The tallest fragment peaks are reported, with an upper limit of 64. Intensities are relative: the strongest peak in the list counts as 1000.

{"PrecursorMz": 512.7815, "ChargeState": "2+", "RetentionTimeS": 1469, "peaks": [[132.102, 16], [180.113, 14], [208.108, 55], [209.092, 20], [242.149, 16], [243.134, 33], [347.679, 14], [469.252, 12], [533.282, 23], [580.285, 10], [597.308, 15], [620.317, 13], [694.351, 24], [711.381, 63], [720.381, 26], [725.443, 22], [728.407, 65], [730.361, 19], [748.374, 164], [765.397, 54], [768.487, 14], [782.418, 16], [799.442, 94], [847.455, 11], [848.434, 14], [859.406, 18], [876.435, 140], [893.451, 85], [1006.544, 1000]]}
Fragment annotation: 132.102 = y1 +L | 728.407 = y6 | 799.442 = y7 +A | 765.397 = b7 | 893.451 = b8 +Q | 242.149 = y2-H2O | 243.134 = y2-NH3 | 711.381 = y6-NH3 | 782.418 = y7-NH3 | 208.108 = b2-H2O | 209.092 = b2-NH3 | 533.282 = b5-NH3 | 620.317 = b6-NH3 | 748.374 = b7-NH3 | 876.435 = b8-NH3 | 469.252 = int. PRSQ | 597.308 = int. PRSQQ
Best match: QPAPRSQQL
Conf.: 99%
Also possible: -
Mods: none | Monoisotopic mass: 1023.5461 Da | Intensity explained: 43% | Cleavages seen: 4 of 8 | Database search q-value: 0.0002 | Protein: 3'-5' exoribonuclease HELZ2 (HELZ2, Q9BYK8) | Residues the ladder does not order: Q1-P2, P4-Q7

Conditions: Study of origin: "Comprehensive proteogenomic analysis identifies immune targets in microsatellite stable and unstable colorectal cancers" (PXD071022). Source organism: Homo sapiens. Experimental condition: material: primary tumor tissue (colon); clinical group: colorectal adenocarcinoma; extract: HLA class I peptides (W6/32 immunoprecipitation). The peptides were measured without protease digestion. Analysis was carried out on Orbitrap Ascend.